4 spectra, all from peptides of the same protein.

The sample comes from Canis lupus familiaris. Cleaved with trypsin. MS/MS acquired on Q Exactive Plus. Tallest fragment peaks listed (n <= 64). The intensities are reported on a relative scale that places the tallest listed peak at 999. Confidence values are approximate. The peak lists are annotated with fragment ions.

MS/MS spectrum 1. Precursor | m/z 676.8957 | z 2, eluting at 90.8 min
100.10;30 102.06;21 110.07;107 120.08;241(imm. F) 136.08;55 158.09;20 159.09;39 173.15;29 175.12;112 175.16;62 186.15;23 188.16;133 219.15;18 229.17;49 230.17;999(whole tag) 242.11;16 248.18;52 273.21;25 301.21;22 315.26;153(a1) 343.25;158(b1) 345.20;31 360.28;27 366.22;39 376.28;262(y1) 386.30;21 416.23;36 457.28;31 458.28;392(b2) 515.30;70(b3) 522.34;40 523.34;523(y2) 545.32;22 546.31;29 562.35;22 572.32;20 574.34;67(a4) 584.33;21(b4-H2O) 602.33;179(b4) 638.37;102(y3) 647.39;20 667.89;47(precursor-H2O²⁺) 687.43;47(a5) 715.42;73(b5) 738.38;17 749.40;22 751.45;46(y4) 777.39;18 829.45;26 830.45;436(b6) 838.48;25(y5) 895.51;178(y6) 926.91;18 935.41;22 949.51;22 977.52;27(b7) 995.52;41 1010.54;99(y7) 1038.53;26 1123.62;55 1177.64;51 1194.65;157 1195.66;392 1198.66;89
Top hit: [TMT6plex]-LDGSLDFK[TMT6plex]
Conf.: very strong, 99%

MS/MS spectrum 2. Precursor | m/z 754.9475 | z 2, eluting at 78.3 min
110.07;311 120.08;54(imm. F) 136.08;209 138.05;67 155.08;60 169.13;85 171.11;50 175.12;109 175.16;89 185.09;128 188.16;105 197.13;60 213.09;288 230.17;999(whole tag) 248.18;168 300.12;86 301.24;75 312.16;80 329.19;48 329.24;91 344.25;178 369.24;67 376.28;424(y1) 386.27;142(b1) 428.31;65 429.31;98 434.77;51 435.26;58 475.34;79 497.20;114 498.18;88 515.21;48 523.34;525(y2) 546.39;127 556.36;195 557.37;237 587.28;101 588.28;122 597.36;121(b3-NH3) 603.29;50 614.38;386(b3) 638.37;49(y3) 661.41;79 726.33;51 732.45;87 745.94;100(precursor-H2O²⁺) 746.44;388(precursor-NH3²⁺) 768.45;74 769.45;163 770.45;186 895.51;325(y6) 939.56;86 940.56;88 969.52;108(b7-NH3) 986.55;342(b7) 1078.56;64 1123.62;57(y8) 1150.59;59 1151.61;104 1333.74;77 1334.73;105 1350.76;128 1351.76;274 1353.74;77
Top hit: [TMT6plex]-RLDGSLDFK[TMT6plex]
Conf.: very strong, 98%

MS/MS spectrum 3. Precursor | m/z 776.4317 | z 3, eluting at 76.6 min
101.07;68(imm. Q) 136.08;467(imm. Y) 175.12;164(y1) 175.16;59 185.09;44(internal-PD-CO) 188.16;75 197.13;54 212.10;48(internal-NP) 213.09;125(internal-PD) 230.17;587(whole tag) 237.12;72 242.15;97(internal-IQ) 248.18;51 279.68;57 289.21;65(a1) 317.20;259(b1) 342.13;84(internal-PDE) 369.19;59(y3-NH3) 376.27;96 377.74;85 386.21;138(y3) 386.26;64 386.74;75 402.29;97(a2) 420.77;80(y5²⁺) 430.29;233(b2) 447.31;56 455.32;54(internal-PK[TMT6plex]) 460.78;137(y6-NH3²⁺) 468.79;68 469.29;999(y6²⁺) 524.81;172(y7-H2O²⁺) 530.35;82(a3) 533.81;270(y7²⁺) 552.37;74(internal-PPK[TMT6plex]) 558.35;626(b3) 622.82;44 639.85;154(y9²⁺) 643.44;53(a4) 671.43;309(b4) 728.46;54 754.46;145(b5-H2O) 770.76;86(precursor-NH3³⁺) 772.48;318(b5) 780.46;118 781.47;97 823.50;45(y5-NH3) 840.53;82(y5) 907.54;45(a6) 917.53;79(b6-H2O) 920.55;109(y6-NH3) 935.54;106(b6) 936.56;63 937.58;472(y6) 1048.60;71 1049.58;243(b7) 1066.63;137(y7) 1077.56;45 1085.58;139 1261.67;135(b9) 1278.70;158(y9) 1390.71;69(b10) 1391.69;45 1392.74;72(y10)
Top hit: [TMT6plex]-SIQITYNPDEPPK[TMT6plex]PNR
Conf.: very strong, 99%

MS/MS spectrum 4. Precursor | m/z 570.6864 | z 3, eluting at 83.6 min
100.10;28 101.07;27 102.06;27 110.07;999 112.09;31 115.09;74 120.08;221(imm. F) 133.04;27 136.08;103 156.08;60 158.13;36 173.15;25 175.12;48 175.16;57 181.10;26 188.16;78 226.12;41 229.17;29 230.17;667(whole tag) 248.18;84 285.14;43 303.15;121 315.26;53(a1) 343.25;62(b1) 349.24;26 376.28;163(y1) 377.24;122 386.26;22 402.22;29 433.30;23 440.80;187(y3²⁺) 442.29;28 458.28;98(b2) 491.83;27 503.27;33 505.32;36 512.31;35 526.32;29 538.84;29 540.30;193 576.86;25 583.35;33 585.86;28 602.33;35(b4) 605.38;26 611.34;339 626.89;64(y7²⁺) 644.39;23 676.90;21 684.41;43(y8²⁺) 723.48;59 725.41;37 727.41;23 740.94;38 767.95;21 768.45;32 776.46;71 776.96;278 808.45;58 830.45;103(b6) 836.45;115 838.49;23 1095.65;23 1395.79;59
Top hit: [TMT6plex]-LDGSLDFK[TMT6plex]K[TMT6plex]
Conf.: very strong, 99%

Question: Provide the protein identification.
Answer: Fibrinogen gamma chain (FGG, A0A8P0TNR1).

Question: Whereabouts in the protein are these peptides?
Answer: SIQITYNPDEPPKPNR (89-104), RLDGSLDFK (223-231), LDGSLDFK (224-231), LDGSLDFKK (224-232).

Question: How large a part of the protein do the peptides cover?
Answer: Covered residues: 26/445 (6%).